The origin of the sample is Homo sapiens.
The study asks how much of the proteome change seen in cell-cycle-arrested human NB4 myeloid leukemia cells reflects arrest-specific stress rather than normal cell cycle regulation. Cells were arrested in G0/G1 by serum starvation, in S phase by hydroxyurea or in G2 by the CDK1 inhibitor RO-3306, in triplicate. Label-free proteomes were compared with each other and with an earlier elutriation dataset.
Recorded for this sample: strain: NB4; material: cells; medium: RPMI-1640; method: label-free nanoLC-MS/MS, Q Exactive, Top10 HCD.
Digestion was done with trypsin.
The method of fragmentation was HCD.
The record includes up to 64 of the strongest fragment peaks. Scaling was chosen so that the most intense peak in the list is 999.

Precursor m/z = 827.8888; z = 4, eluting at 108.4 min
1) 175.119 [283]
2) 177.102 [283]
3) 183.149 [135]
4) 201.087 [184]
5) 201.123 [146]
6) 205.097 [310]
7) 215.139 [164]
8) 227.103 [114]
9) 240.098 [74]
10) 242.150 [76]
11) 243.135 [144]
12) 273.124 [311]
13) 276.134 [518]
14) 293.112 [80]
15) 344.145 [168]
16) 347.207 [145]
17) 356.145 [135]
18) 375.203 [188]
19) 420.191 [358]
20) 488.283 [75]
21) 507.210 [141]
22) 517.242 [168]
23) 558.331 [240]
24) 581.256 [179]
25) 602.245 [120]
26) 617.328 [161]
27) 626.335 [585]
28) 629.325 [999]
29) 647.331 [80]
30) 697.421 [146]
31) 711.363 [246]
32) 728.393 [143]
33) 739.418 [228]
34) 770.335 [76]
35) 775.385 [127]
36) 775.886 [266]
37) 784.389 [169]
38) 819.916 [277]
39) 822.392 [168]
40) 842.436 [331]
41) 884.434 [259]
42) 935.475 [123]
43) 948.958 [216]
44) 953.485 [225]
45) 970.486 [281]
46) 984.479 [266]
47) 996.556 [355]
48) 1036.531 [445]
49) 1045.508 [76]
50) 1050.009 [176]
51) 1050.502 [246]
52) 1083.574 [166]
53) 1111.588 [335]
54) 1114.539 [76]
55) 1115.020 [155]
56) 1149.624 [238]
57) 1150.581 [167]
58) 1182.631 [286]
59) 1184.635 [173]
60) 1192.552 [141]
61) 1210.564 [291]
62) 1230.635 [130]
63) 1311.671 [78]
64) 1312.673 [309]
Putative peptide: GFAVLEYETAEMAEEAQQQ[+0.9840]ADGLSLGGSHLR 80%; else GFAVLEYETAEMAEEAQ[+0.9840]QQADGLSLGGSHLR 10%; else GFAVLEYETAEMAEEAQQ[+0.9840]QADGLSLGGSHLR 10%
From protein: Ribonucleoprotein PTB-binding 1 (RAVER1, Q8IY67)
Location: 263-293
Taxon: Homo sapiens
Assigned peaks (first sequence):
175.12,y1
626.34,y6
739.42,y7
996.56,y10
1111.59,y11
1182.63,y12
1311.67,y13
784.39,y15++
819.92,y16++
884.43,y17++
948.96,y18++
984.48,y19++
1050.01,y20++
205.10,b2
276.13,b3
375.20,b4
488.28,b5
617.33,b6
1210.56,b11
647.33,y13-H2O++
711.36,y14-H2O++
775.39,y15-H2O++
775.89,y15-NH3++
1192.55,b11-H2O
177.10,a2
347.21,a4
201.09,AE internal
201.12,LS internal
215.14,LE-CO internal
243.14,LE internal
293.11,EY internal
1050.50,y20++ M+1